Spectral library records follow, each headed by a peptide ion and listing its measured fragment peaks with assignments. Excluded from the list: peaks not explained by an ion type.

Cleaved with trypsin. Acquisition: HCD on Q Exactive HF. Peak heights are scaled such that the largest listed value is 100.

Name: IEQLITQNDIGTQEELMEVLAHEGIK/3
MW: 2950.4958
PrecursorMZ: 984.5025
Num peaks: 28
101.071 18 immonium Q
215.139 11 a2+
243.133 18 b2+
317.217 6 y3+
353.182 13 b3-H2O+
371.192 100 b3+
446.263 6 y4+
456.282 15 a4+
459.182 14 int(TQND)
484.277 53 b4+
569.364 5 a5+
583.318 16 y5+
597.363 17 b5+
654.361 16 y6+
767.442 11 y7+
866.507 10 y8+
892.438 10 y16++
948.986 9 y17++
995.550 13 y9+
1063.523 16 y19++
1119.045 8 y20-NH3++
1126.604 9 y10+
1169.560 10 y21-NH3++
1178.083 38 y21++
1208.620 5 b11-NH3+
1234.613 16 y22++
1239.659 10 y11+
1783.886 10 y16+
Match confidence: 99%